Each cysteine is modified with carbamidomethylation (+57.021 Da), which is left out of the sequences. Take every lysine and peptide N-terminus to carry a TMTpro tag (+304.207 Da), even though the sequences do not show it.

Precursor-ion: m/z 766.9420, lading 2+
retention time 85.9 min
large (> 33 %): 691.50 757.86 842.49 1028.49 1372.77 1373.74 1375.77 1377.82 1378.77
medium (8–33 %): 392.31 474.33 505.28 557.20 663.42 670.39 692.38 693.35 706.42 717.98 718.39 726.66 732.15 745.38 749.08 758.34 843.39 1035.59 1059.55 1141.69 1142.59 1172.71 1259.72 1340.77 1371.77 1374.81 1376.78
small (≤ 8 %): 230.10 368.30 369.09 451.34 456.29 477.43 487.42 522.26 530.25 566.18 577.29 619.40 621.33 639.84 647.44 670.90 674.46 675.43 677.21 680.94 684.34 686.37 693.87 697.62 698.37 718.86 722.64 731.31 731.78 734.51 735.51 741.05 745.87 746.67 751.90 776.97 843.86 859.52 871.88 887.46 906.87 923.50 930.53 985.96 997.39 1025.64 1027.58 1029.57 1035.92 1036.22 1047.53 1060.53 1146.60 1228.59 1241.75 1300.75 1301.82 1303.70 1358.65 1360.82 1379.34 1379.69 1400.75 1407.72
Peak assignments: 474.33: y4, 745.38: y7 +AAE, 842.49: y8 +P, 1028.49: y9 +W, 1141.69: y10 +L, 392.31: b1 +S, 505.28: b2 +L, 691.50: b3 +W, 859.52: b5 +PA, 930.53: b6 +A, 1059.55: b7 +E, 1172.71: b8 +L, 1259.72: b9 +S, 456.29: y4-H2O, 487.42: b2-H2O, 1241.75: b9-H2O, 1340.77: b10-H2O, 477.43: a2, 663.42: a3, 757.86: precursor-H2O^2, 692.38: b3+i, 843.39: y8+i, 1029.57: y9+i, 1060.53: b7+i, 1142.59: y10+i
Sequence: SLWPAAELSVR
P(correct): 99%
Chemical formula: C64[13C]7H114N16[15N]2O19
Precursor error: +0.7 ppm
Share of listed intensity explained: 41%
Backbone bonds with an ion: 9 of 10
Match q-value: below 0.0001
Residues the ladder does not order: V10-R11

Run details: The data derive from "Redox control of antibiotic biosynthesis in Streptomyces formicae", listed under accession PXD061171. Taxonomy: Streptomyces formicae. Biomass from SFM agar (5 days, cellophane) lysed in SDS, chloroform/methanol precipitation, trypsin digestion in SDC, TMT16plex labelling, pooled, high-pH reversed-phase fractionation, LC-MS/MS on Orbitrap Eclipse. Experimental condition: material: whole-cell biomass; medium: SFM agar; time: 5 days growth. Proteolysis: trypsin. Fragmentation by CID; spectra measured on Orbitrap Eclipse. The fragment scans are low resolution (about ±0.5 m/z).